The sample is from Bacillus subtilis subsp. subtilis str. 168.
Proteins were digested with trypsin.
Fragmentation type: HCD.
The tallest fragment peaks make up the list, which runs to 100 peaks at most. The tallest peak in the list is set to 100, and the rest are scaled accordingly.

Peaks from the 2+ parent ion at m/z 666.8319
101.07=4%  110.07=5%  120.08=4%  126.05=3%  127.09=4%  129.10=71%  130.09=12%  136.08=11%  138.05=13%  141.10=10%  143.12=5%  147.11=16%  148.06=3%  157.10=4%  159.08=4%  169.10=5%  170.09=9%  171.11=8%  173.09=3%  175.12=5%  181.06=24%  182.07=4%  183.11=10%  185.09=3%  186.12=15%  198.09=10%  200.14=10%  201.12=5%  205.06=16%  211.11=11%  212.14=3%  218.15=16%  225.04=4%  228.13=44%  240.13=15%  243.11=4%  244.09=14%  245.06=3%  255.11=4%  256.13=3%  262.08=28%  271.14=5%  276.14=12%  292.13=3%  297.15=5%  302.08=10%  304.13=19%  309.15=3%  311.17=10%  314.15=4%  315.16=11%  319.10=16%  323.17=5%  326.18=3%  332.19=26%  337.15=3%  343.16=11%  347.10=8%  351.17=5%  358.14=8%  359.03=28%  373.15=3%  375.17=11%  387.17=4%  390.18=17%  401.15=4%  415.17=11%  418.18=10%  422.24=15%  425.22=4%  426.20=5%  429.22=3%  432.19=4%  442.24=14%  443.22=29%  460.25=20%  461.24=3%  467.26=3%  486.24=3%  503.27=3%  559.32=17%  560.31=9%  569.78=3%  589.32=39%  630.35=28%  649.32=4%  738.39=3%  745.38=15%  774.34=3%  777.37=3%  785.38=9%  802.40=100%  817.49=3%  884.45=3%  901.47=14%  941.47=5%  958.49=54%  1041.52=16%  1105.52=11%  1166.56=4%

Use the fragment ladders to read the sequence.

Precursor m/z = 666.8319, charge = 2+, neutral mass = 1331.649 Da.

For the y series, read from the C-terminus and start from water plus a proton (19.018):
y1 147.11: +128.09 = K
y2 218.15: +71.04 = A
y3 332.19: +114.04 = N
y4 460.25: +128.06 = Q
y5 559.32: +99.07 = V
y6 630.35: +71.03 = A
y7 745.38: +115.03 = D
y8 802.40: +57.02 = G
y9 901.47: +99.07 = V
y10 958.49: +57.02 = G
y11 1105.52: +147.03 = M(+15.99)
MH+ - last y ion: 227.14 = a gap, perhaps A + R, or L/I + N, or Q + V

b series, reading in from the N-terminus, initial value a proton (1.007):
b2 228.13: +227.12 = a gap, perhaps A + R, or L/I + N, or Q + V
b3 375.17: +147.04 = M(+15.99)
b4 432.19: +57.02 = G
b 774.34: +342.15 = a gap of unknown composition

Combined: [227.12 Da]M(+15.99)GVGDAVQNAK. These steps give only the mass of each gap.

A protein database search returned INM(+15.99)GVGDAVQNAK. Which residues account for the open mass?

The gap of 227.12 is IN, calculated 227.127.
Peptide mass: 1331.650 Da (calculated).

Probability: 0.99
Peak annotations: imm Q = 101.07; y1-H2O = 129.10; y1-NH3 = 130.09; internal AV-CO = 143.12; y1 = 147.11; internal GV = 157.10; internal AV = 171.11; a2 = 200.14; y2-NH3 = 201.12; internal M(+15.99)G = 205.06; b2-NH3 = 211.11; y2 = 218.15; b2 = 228.13; internal QN = 243.11; internal GDA = 244.09; internal NM(+15.99) = 262.08; internal M(+15.99)GV = 304.13; b3-CH4SO = 311.17; internal QNA = 314.15; y3-NH3 = 315.16; internal NM(+15.99)G = 319.10; y3 = 332.19; internal VGDA = 343.16; b3-NH3 = 358.14; b3 = 375.17; b4-NH3 = 415.17; internal NM(+15.99)GV = 418.18; b4 = 432.19; y9-H2O²⁺ = 442.24; y4-NH3 = 443.22; y4 = 460.25; y5 = 559.32; y6 = 630.35; y7 = 745.38; b8 = 774.34; y8-NH3 = 785.38; y8 = 802.40; y9 = 901.47; y10-NH3 = 941.47; y10 = 958.49; y11 = 1105.52